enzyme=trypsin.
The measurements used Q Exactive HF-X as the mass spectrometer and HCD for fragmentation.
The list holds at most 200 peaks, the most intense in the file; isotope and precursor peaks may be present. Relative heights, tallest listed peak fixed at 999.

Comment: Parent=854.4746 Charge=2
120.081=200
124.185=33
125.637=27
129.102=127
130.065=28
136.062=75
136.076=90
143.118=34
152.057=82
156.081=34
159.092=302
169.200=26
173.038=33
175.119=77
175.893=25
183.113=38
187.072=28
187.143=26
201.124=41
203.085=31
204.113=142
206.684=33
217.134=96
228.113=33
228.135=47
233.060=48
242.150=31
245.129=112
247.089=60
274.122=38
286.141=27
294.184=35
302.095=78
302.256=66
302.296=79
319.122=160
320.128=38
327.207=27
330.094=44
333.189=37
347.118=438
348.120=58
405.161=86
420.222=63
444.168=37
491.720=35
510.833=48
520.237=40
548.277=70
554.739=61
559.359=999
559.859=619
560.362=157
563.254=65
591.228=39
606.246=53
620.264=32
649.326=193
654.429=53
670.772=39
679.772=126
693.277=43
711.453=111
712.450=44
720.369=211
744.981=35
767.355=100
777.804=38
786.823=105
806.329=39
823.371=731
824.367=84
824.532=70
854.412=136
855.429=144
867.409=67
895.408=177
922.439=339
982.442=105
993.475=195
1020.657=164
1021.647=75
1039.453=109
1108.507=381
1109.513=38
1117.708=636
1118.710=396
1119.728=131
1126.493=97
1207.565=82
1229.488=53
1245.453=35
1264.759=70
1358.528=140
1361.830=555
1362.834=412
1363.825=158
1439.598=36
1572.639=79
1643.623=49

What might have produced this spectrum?
  WC[+57.0215]PFPPVLGPLVLGR	99%

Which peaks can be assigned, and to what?
F immonium (120.08), W immonium (159.09), y1 (175.12), a2 (319.12), a2 isotope (320.13), b2 (347.12), b2 isotope (348.12), int. C[+57.0215]PF (405.16), b3 (444.17), y10++ (510.83), y11++ (559.36), y11++ isotope (559.86), y11++ 2nd isotope (560.36), b4 (591.23), y6 (654.43), y7 (711.45), y7 isotope (712.45), y8 (824.53), y10 (1020.66), y11 (1117.71), y11 isotope (1118.71), y12 (1264.76), y13 (1361.83), y13 isotope (1362.83)